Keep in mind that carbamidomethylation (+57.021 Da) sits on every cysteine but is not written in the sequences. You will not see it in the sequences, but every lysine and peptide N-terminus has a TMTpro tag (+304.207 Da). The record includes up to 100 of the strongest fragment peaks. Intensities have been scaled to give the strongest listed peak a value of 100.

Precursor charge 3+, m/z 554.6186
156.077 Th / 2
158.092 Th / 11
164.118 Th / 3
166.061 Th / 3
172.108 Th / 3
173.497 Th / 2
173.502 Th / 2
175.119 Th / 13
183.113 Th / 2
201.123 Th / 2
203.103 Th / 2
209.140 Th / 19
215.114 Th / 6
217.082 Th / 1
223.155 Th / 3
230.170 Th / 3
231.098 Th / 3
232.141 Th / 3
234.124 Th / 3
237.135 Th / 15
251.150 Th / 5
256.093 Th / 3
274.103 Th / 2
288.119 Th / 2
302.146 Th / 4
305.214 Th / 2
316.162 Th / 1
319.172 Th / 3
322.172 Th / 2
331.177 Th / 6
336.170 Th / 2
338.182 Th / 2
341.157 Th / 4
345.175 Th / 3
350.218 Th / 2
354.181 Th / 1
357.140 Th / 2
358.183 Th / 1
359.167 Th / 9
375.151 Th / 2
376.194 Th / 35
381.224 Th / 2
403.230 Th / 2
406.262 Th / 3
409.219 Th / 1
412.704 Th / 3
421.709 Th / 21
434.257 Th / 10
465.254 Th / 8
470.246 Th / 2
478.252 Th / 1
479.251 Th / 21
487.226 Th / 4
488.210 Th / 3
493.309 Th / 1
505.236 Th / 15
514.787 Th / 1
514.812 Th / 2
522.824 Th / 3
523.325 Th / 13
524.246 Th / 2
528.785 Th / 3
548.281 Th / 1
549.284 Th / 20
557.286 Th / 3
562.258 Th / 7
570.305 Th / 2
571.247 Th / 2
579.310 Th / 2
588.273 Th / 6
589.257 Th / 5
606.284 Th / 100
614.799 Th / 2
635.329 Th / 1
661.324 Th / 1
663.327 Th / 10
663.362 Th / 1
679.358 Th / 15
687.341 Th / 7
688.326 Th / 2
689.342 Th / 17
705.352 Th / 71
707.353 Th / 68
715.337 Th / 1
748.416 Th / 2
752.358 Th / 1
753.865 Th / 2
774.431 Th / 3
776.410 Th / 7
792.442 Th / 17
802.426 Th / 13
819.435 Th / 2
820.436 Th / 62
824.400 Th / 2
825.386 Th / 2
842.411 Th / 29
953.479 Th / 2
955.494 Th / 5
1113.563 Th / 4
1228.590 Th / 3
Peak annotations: 175.119 -> y_1; 232.141 -> y_2; 528.785 -> y_11++; 557.286 -> y_12++; 614.799 -> y_13++; 434.257 -> b_1; 549.284 -> b_2; 663.327 -> b_4; 776.410 -> b_5; 158.092 -> y_1-NH3; 215.114 -> y_2-NH3; 548.281 -> y_12-H2O++; 707.353 -> b_12-NH3++; 406.262 -> a_1; 635.329 -> a_4; 748.416 -> a_5; 305.214 -> whole tag
Proposed peptides:
* EDGGLDGAGTPRGR, probability 90%
Intensity explained: 20%; Backbone bonds with an ion: 7 of 13; Source protein: USH1 protein network component sans (Ush1g, D3ZTY5); Measured neutral mass: 1660.834 Da; Order not fixed by the main ion series: D6-R12

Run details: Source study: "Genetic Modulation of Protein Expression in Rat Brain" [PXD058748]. Sample origin: Rattus norvegicus. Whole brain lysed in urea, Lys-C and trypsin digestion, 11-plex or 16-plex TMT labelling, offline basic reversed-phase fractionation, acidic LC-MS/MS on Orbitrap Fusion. Conditions of this sample: material: whole brain. Proteins were subjected to digestion with trypsin. Fragmentation was carried out by HCD, with Orbitrap Fusion as the instrument.